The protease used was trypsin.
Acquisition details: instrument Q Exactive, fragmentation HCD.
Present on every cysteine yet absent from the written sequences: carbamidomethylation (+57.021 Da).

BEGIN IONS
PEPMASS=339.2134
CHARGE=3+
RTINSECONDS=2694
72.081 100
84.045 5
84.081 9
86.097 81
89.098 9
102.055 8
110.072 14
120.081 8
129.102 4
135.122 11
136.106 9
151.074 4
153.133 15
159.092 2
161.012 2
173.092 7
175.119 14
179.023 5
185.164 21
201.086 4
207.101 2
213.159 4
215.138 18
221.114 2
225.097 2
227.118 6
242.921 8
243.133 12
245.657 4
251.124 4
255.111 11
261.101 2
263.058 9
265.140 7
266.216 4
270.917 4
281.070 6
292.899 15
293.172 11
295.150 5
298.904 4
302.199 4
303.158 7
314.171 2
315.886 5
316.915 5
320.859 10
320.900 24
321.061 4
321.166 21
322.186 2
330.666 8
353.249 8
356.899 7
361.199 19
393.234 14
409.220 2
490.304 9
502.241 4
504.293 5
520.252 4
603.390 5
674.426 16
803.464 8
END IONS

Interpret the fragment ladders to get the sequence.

With a charge of 3+, the precursor at m/z 339.2134 amounts to 1014.618 Da as a neutral molecule.

y series, read from the C-terminus, beginning at water plus a proton (19.018):
y1 153.133: +134.115 = K(+6.02)
y2 266.216: +113.083 = L/I
y3 353.249: +87.033 = S
y4 490.304: +137.055 = H
y5 603.390: +113.086 = L/I
y6 674.426: +71.036 = A
y7 803.464: +129.038 = E
MH+ minus the last y ion: 212.16 = perhaps L/I + V (order unknown)

From these steps alone: <212.16>EALHSLK[Label:13C(6)]. I and L are not distinguished.

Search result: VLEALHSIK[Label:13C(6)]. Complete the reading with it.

VL accounts for the 212.16 gap (calc. 212.152).
Whole peptide: calculated 1014.617 Da, measured 1014.618.

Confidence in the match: 0.99
Fragment matches: 153.133 y1, 266.216 y2, 353.249 y3, 490.304 y4, 245.657 y4++, 603.390 y5, 302.199 y5++, 674.426 y6, 803.464 y7, 213.159 b2, 135.122 y1-H2O, 136.106 y1-NH3, 393.234 y7-H2O++, 185.164 a2, 173.092 internal-EA-CO, 201.086 internal-EA, 215.138 internal-LE-CO, 225.097 internal-HS, 243.133 internal-LE, 314.171 internal-LEA, 322.186 internal-ALH, 409.220 internal-ALHS, 72.081 immonium V, 84.045 immonium E-H2O, 86.097 immonium L/I, 102.055 immonium E, 110.072 immonium H